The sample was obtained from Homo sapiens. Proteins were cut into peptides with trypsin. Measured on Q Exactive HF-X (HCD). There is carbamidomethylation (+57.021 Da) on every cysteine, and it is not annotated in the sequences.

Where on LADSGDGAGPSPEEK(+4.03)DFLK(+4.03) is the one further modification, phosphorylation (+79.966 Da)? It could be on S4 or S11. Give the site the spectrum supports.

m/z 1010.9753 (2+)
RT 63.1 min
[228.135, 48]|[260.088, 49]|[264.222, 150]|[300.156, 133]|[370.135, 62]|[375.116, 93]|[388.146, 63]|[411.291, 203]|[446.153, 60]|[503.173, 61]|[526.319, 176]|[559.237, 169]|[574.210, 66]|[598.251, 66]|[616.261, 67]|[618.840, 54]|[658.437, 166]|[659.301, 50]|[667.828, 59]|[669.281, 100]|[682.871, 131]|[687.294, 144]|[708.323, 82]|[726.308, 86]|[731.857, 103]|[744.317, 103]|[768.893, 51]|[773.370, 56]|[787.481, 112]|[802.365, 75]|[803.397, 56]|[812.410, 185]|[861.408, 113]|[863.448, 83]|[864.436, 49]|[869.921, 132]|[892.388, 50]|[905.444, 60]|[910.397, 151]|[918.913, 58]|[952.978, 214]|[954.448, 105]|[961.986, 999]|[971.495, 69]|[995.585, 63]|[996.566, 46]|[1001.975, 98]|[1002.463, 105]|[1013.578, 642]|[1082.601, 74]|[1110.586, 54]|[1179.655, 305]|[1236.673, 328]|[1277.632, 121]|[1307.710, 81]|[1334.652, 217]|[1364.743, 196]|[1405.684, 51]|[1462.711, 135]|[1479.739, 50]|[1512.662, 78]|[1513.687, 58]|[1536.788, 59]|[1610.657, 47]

The site turns out to be S11: LADSGDGAGPS(+79.97)PEEK(+4.03)DFLK(+4.03). The ion evidence from b6+ at 559.237, b8+ at 687.294 and y11+ at 1334.652 matches a modified S11 and not a modification on S4.

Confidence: firm
Fragment ions: DSG internal 260.088; y2+ 264.222; b3+ 300.156; DSGD internal 375.116; y3+ 411.291; y4+ 526.319; b6+ 559.237; b7-H2O+ 598.251; b7+ 616.261; y11-H3PO4++ 618.840; y5+ 658.437; a8+ 659.301; y11++ 667.828; b8-H2O+ 669.281; y13-H3PO4++ 682.871; b8+ 687.294; b9-H2O+ 726.308; y13++ 731.857; b9+ 744.317; y15-H3PO4++ 768.893; y6+ 787.481; y16-H3PO4++ 812.410; y16++ 861.408; y17-H3PO4++ 869.921; y18-H3PO4++ 905.444; b11-H3PO4+ 910.397; y17++ 918.913; precursor-H3PO4++ 961.986; precursor-H2O++ 1001.975; precursor-NH3++ 1002.463; y8+ 1013.578; y9-H3PO4+ 1082.601; y10-H3PO4+ 1179.655; y11-H3PO4+ 1236.673; y10+ 1277.632; y12-H3PO4+ 1307.710; y11+ 1334.652; y13-H3PO4+ 1364.743; y12+ 1405.684; y13+ 1462.711; y15-H3PO4+ 1536.788; b16+ 1610.657